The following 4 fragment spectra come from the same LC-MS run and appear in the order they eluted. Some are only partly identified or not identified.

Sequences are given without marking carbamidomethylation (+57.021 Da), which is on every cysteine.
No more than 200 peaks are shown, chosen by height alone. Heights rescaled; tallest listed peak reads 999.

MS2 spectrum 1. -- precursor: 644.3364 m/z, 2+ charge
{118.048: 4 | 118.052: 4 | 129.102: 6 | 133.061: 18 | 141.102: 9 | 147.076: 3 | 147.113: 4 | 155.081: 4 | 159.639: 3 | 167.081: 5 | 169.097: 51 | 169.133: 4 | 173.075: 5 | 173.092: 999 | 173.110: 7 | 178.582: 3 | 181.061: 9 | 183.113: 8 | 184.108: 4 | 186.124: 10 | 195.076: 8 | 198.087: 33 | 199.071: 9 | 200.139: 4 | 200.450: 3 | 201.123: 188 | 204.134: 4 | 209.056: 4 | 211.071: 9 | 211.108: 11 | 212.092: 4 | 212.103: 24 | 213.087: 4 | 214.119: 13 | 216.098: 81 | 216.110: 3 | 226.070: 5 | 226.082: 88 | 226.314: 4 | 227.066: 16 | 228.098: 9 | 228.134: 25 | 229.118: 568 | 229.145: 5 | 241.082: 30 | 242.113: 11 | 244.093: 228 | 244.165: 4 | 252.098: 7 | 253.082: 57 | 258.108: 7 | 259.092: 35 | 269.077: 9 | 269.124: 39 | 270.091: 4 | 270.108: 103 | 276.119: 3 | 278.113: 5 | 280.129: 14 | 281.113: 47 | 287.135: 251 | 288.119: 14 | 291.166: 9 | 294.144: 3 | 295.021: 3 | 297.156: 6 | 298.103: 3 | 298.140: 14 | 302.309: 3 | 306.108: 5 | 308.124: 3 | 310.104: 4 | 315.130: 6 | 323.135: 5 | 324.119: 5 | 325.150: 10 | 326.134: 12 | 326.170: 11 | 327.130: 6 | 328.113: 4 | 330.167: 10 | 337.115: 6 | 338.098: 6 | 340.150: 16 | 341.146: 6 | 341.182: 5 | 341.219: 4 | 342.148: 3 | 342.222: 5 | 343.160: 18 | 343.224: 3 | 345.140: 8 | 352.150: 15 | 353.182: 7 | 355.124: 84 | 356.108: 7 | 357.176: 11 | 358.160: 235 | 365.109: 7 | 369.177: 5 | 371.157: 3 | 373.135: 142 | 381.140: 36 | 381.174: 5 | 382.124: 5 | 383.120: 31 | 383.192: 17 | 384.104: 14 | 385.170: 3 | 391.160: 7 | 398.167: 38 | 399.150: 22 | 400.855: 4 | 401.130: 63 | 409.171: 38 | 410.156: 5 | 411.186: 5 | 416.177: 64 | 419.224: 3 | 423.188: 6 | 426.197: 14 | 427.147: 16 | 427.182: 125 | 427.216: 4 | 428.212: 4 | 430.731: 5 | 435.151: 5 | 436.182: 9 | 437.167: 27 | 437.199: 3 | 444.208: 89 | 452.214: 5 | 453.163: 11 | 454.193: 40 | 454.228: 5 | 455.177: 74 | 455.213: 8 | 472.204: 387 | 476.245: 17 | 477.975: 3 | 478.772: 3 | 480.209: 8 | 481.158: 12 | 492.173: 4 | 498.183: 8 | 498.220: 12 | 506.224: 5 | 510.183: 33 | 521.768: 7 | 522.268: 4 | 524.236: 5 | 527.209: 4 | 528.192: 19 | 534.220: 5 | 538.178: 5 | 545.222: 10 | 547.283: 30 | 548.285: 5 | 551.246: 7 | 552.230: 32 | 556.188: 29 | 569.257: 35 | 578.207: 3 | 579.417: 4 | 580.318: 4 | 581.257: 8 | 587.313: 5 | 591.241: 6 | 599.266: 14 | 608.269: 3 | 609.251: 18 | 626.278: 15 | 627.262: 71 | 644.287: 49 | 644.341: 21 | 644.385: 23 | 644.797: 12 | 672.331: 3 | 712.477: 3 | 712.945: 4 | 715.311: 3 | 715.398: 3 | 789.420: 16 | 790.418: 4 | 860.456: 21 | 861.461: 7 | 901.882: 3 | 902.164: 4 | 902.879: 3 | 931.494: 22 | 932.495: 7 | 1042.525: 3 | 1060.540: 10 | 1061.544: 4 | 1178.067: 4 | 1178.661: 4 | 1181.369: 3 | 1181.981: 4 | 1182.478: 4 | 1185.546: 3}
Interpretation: LNEAAK(+114.04)AGQSGK (confidence 0.85)
Mass error: +0.3 ppm
Residues the ladder does not order: L1-N2
Labelled peaks: 129.102 (y1-H2O); 147.113 (y1); 186.124 (y2-H2O); 200.139 (a2); 204.134 (y2); 211.108 (b2-NH3); 228.134 (b2); 291.166 (y3); 340.150 (b3-NH3); 357.176 (b3); 411.186 (b4-NH3); 419.224 (y4); 428.212 (b4); 430.731 (y8²⁺); 476.245 (y5); 521.768 (y10-H2O²⁺); 522.268 (y10-H2O²⁺ isotope); 547.283 (y6); 548.285 (y6 isotope); 789.420 (y7); 790.418 (y7 isotope); 860.456 (y8); 861.461 (y8 isotope); 931.494 (y9); 932.495 (y9 isotope); 1042.525 (y10-H2O); 1060.540 (y10); 1061.544 (y10 isotope)

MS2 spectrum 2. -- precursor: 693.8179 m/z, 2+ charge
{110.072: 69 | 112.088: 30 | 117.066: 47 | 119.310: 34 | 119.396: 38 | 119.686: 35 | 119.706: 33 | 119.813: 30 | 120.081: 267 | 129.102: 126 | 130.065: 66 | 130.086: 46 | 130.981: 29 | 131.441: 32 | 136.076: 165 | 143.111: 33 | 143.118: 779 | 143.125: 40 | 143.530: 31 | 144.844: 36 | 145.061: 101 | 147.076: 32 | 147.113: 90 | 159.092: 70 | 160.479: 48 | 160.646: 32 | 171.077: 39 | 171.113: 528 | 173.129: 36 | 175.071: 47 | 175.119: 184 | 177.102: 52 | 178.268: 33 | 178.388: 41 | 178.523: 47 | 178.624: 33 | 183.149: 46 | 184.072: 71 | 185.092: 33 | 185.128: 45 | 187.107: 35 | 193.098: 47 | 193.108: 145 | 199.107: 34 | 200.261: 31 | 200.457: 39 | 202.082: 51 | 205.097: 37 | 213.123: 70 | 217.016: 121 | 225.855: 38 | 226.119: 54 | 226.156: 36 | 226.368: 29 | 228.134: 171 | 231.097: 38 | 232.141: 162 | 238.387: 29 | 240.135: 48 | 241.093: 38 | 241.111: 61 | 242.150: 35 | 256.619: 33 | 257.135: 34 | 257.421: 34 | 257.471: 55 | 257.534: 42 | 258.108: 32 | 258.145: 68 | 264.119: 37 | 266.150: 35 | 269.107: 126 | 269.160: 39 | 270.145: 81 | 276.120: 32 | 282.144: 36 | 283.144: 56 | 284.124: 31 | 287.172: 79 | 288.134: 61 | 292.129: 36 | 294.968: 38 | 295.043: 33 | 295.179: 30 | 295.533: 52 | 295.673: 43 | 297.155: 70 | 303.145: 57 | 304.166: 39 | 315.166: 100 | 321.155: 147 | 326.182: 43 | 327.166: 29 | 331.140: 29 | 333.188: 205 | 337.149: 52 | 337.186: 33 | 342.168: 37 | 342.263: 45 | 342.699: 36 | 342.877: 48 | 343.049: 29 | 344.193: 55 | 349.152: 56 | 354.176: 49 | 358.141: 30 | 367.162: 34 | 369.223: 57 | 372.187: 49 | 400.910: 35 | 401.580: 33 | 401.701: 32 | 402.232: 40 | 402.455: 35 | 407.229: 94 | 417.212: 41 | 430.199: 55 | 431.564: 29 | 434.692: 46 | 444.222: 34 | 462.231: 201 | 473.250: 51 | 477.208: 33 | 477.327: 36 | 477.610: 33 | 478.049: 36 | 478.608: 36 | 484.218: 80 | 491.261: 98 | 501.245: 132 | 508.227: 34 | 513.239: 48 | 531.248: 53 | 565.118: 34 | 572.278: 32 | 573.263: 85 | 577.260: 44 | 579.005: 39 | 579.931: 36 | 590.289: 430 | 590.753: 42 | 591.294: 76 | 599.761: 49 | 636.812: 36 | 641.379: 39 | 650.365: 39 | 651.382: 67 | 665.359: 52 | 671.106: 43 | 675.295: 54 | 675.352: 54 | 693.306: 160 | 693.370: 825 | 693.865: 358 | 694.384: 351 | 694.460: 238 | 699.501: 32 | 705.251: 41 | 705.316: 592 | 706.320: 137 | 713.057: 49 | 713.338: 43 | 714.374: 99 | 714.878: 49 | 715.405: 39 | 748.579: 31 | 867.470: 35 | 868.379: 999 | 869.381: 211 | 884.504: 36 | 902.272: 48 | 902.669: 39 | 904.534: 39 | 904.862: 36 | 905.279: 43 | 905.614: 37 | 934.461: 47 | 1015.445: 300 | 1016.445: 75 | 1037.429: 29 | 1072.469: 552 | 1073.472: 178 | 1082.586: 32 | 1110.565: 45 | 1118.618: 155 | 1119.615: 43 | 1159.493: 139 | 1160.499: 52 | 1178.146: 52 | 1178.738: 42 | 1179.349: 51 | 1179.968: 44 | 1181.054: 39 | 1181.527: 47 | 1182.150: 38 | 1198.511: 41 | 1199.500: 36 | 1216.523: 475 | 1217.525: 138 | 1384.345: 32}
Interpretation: GLGSGFYDQETGR (confidence 0.99)
Mass error: +0.1 ppm
Residues the ladder does not order: G1-L2
Labelled peaks: 112.088 (immonium R-NH3); 117.066 (int(GS-CO)); 120.081 (immonium F); 136.076 (immonium Y); 143.118 (a2); 145.061 (int(GS)); 171.113 (b2); 175.119 (y1); 177.102 (int(GF-CO)); 184.072 (int(GSG-H2O)); 202.082 (int(GSG)); 205.097 (int(GF)); 228.134 (b3); 231.097 (int(ET)); 232.141 (y2); 240.135 (int(LGS-H2O)); 258.108 (int(QE)); 258.145 (int(LGS)); 287.172 (a4); 292.129 (int(SGF)); 297.155 (b4-H2O); 315.166 (b4); 333.188 (y3); 344.193 (a5); 349.152 (int(GSGF)); 354.176 (b5-H2O); 372.187 (b5); 434.692 (y7²⁺); 444.222 (y4-H2O); 462.231 (y4); 501.245 (b6-H2O); 508.227 (y8²⁺); 572.278 (y5-H2O); 573.263 (y5-NH3); 590.289 (y5); 591.294 (y5 isotope); 599.761 (y11-H2O²⁺); 705.316 (y6); 706.320 (y6 isotope); 868.379 (y7); 869.381 (y7 isotope); 1015.445 (y8); 1016.445 (y8 isotope); 1037.429 (b10-NH3); 1072.469 (y9); 1073.472 (y9 isotope); 1159.493 (y10); 1160.499 (y10 isotope); 1198.511 (y11-H2O); 1216.523 (y11); 1217.525 (y11 isotope)

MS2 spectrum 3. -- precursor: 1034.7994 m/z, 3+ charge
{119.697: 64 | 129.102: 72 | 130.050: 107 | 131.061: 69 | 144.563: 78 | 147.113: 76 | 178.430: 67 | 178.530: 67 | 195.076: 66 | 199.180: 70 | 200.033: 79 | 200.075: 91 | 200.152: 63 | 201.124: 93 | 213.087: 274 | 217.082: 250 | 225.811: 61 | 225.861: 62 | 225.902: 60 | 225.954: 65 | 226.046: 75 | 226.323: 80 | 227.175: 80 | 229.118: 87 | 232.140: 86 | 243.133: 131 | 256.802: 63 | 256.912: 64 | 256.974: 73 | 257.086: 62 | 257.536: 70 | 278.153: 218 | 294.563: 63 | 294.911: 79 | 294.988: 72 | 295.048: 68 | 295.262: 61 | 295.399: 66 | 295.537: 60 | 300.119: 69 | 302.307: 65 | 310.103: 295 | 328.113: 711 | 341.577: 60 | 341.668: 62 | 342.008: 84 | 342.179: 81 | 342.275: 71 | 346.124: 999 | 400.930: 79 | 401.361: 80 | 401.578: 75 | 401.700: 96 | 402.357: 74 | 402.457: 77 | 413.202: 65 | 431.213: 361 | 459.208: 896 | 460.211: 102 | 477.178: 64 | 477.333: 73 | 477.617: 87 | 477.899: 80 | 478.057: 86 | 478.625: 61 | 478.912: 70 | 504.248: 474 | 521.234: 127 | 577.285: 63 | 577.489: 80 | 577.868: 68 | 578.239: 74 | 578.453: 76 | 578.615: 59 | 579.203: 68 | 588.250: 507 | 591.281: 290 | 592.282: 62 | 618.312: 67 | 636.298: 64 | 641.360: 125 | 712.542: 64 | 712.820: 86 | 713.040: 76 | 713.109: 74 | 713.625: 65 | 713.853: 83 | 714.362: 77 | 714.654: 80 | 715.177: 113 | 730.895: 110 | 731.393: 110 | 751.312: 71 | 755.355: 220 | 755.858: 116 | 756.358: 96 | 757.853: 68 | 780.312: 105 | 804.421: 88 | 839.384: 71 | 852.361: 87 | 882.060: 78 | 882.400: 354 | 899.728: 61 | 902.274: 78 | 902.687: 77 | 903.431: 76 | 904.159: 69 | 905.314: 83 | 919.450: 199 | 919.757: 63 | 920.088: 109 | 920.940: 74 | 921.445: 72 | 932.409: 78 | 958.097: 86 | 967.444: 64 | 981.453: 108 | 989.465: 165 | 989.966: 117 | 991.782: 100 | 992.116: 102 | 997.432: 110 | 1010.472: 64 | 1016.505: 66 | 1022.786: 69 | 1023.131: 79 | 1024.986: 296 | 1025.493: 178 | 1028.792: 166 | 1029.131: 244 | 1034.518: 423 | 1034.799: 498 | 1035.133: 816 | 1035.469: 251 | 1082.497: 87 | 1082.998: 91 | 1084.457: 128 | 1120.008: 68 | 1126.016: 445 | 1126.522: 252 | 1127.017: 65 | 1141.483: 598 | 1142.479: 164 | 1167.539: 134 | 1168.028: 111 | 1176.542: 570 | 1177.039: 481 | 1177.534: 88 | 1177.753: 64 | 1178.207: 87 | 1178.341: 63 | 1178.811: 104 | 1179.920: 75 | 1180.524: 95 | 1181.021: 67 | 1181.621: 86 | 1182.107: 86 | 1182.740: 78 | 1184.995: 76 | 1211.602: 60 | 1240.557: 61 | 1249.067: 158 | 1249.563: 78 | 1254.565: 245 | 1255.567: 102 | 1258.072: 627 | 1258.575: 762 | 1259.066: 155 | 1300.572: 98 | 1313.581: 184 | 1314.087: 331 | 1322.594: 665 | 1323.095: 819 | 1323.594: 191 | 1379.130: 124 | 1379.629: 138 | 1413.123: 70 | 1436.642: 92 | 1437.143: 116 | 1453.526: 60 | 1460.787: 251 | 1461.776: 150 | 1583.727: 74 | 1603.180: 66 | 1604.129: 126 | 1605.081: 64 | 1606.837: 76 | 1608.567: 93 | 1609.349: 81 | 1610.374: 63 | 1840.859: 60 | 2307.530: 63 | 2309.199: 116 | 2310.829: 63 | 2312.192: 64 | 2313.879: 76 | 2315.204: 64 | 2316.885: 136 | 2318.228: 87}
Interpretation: (+42.01)-STDIEYTSDAHKESK(+114.04)LGSDYQSPEMK (confidence 0.60); else (+42.01)-STDIEYTSDAHK(+114.04)ESKLGSDYQSPEMK (confidence 0.35)
Localization is not certain.
Labelled peaks (best match): 129.102 (y1-H2O); 130.050 (b1); 147.113 (y1); 201.124 (int(DI-CO)); 213.087 (b2-H2O); 217.082 (int(TD)); 229.118 (int(DI)); 243.133 (int(IE)); 278.153 (y2); 328.113 (b3-H2O); 346.124 (b3); 431.213 (a4); 459.208 (b4); 460.211 (b4 isotope); 504.248 (y4); 588.250 (b5); 591.281 (y5); 592.282 (y5 isotope); 751.312 (b6); 852.361 (b7); 882.400 (y7); 919.757 (y23³⁺); 920.088 (y23³⁺ isotope); 920.940 (y15²⁺); 921.445 (y15²⁺ isotope); 958.097 (y24³⁺); 981.453 (b16²⁺); 989.465 (y16²⁺); 989.966 (y16²⁺ isotope); 991.782 (y25³⁺); 992.116 (y25³⁺ isotope); 997.432 (y8); 1024.986 (y17²⁺); 1025.493 (y17²⁺ isotope); 1028.792 (p-H2O³⁺); 1029.131 (p-H2O³⁺ isotope); 1034.799 (p³⁺); 1035.133 (p³⁺ isotope); 1035.469 (p³⁺ 2nd isotope); 1082.497 (y18²⁺); 1082.998 (y18²⁺ isotope); 1084.457 (y9); 1126.016 (y19²⁺); 1126.522 (y19²⁺ isotope); 1127.017 (y19²⁺ 2nd isotope); 1141.483 (y10); 1142.479 (y10 isotope); 1167.539 (y20-H2O²⁺); 1176.542 (y20²⁺); 1177.039 (y20²⁺ isotope); 1177.534 (y20²⁺ 2nd isotope); 1249.067 (y21-H2O²⁺); 1249.563 (y21-H2O²⁺ isotope); 1254.565 (y11); 1255.567 (y11 isotope); 1258.072 (y21²⁺); 1258.575 (y21²⁺ isotope); 1259.066 (y21²⁺ 2nd isotope); 1313.581 (y22-H2O²⁺); 1314.087 (y22-NH3²⁺); 1322.594 (y22²⁺); 1323.095 (y22²⁺ isotope); 1323.594 (y22²⁺ 2nd isotope); 1379.130 (y23²⁺); 1379.629 (y23²⁺ isotope); 1413.123 (b24²⁺); 1436.642 (y24²⁺); 1437.143 (y24²⁺ isotope); 1583.727 (y13); 1840.859 (y15)

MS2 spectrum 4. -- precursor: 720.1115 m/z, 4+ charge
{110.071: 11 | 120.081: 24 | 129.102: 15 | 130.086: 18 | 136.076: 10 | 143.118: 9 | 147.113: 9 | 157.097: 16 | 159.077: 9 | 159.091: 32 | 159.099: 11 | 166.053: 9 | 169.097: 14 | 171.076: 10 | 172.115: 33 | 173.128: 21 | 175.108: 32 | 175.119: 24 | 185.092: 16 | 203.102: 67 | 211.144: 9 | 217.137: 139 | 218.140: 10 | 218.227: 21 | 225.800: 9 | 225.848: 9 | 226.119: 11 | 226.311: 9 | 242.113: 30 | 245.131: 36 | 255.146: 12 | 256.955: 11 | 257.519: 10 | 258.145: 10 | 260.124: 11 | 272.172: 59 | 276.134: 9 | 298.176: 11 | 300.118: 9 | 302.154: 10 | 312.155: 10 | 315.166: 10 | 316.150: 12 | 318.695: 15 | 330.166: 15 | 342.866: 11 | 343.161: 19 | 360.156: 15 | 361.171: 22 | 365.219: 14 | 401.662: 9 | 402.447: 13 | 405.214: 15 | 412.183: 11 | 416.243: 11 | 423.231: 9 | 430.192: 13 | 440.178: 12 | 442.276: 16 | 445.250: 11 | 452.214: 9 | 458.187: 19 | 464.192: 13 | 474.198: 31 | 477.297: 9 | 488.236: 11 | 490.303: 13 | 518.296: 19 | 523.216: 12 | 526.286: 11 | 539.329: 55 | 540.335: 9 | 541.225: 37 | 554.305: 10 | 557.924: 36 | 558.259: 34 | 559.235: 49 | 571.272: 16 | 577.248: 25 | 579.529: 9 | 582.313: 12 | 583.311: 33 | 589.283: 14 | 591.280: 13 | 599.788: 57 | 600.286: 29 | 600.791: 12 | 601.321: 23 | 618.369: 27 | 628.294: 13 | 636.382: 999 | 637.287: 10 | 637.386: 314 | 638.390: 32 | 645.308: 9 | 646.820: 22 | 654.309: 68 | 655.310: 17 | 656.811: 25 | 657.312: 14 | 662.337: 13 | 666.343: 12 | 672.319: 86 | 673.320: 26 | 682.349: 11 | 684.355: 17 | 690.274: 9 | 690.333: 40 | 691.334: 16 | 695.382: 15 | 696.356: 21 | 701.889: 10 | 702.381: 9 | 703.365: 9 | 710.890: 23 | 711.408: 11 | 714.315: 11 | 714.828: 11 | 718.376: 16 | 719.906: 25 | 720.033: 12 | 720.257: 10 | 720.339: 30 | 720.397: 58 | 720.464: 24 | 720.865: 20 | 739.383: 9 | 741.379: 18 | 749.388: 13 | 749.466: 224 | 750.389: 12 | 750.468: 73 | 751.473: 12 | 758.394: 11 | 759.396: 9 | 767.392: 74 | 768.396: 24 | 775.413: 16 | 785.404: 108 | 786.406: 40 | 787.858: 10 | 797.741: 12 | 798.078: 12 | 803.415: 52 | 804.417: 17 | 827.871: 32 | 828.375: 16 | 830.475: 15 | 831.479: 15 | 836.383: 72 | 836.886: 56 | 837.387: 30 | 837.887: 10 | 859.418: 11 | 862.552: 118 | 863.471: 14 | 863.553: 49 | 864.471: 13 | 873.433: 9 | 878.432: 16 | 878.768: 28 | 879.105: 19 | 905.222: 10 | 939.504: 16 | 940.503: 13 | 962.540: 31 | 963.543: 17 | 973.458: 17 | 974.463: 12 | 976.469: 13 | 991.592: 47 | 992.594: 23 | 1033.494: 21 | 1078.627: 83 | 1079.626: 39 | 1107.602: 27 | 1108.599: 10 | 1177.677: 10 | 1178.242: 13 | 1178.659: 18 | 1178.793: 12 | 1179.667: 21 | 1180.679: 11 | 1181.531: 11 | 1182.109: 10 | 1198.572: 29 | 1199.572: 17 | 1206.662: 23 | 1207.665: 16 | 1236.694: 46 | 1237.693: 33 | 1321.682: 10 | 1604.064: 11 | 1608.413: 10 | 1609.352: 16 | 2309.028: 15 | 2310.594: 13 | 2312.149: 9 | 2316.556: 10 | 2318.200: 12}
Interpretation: MLGADVRPVPAVPFDNPQNYNHQAAR (confidence 0.90)
Mass error: +1.0 ppm
Residues the ladder does not order: M1-L2, A4-V9, P10-A11, P17-Q18
Labelled peaks: 110.071 (immonium H); 120.081 (immonium F); 136.076 (immonium Y); 159.099 (y3²⁺); 175.119 (y1); 217.137 (a2); 218.140 (a2 isotope); 245.131 (b2); 302.154 (b3); 445.250 (y4); 554.305 (b11²⁺); 557.924 (y14³⁺); 558.259 (y14³⁺ isotope); 582.313 (y5); 591.280 (y10-NH3²⁺); 599.788 (y10²⁺); 600.286 (y10²⁺ isotope); 600.791 (y10²⁺ 2nd isotope); 656.811 (y11²⁺); 657.312 (y11²⁺ isotope); 696.356 (y6); 714.315 (y12²⁺); 787.858 (y13²⁺); 827.871 (y14-NH3²⁺); 828.375 (y14-NH3²⁺ isotope); 836.383 (y14²⁺); 836.886 (y14²⁺ isotope); 837.387 (y14²⁺ 2nd isotope); 837.887 (y14²⁺ 3rd isotope); 859.418 (y7); 878.432 (y24³⁺); 878.768 (y24³⁺ isotope); 879.105 (y24³⁺ 2nd isotope); 939.504 (b9); 940.503 (b9 isotope); 973.458 (y8); 974.463 (y8 isotope); 1107.602 (b11); 1108.599 (b11 isotope); 1181.531 (y10-NH3); 1198.572 (y10); 1199.572 (y10 isotope); 1206.662 (b12); 1207.665 (b12 isotope)
Probable co-eluting peptide: TTGTSELLPPGIPR [z=2] - 203.102 (b2); 260.124 (b3); 272.172 (y2); 361.171 (b4); 442.276 (y4); 539.329 (y5); 577.248 (b6); 636.382 (y6); 690.333 (b7); 749.466 (y7); 803.415 (b8); 862.552 (y8); 991.592 (y9); 1078.627 (y10); 1179.667 (y11); 1236.694 (y12)

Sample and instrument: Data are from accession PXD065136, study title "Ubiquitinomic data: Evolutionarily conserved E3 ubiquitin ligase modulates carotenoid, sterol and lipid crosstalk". The sample analysed here came from Phaffia rhodozyma. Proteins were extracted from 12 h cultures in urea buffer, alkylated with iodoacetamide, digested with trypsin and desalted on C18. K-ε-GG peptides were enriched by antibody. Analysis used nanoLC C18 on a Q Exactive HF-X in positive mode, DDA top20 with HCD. Conditions of this sample: strain: CBS 6938; genotype: wild type; material: cells; time: 12 h culture; extract: K-ε-GG ubiquitin remnant peptide enrichment. Digestion of the proteins employed trypsin. The instrument was Q Exactive HF-X, and the fragmentation method was HCD.